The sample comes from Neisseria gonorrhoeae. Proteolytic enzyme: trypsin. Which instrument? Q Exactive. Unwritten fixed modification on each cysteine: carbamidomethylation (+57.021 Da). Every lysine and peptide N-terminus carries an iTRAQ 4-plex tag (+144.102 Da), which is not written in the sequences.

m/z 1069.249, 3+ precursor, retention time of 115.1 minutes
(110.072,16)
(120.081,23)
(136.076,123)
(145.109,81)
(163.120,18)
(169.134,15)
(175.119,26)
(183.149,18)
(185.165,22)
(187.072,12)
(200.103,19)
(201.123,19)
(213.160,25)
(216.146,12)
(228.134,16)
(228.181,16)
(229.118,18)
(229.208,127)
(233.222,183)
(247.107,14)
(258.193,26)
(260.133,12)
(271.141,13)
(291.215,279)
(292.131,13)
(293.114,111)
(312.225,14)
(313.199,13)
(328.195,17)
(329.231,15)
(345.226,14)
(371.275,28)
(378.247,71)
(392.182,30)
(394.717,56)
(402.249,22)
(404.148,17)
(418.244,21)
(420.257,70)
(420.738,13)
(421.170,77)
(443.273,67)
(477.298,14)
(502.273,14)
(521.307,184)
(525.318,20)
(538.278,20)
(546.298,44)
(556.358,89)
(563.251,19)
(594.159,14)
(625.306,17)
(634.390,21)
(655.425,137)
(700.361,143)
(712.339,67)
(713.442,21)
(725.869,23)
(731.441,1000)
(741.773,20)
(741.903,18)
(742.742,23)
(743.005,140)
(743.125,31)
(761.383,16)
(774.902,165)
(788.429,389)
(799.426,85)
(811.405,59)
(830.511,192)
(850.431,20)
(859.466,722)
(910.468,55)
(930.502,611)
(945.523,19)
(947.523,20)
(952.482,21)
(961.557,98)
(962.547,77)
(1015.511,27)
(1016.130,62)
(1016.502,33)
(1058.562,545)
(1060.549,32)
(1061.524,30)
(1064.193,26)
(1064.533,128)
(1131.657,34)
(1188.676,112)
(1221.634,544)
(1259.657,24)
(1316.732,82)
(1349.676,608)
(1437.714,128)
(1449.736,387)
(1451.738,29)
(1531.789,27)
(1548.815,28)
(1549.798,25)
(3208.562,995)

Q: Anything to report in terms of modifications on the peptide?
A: No, none to report.

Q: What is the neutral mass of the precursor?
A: Subtract 1.00728 from the m/z and multiply the result by 3: 3204.725 Da.

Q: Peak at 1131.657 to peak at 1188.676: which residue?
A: That is a gap of 57.019, so it matches glycine (G) (residue mass 57.021).

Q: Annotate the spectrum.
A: 136.076 imm Y, 145.109 whole tag, 185.165 VL-CO internal, 187.072 EG internal, 200.103 AQ internal, 201.123 EV-CO internal, 213.160 VL internal, 228.134 GGL internal, 229.118 EV internal, 271.141 AAQ internal, 291.215 y1+, 292.131 QY internal, 293.114 YE internal, 392.182 YEV internal, 402.249 y2-H2O+, 418.244 b3+, 420.257 y2+, 421.170 QYE internal, 521.307 y3+, 546.298 b4+, 634.390 y4+, 731.441 y5+, 788.429 b6+, 830.511 y6+, 859.466 b7+, 930.502 b8+, 961.557 y7+, 1058.562 b9+, 1131.657 y9+, 1188.676 y10+, 1221.634 b10+, 1316.732 y12+, 1449.736 b12+, 1531.789 b13-NH3+, 1548.815 b13+

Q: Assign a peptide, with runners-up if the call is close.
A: TATQELAAQYEVVLVEGAGGLMVPLTEK (prob. 99%)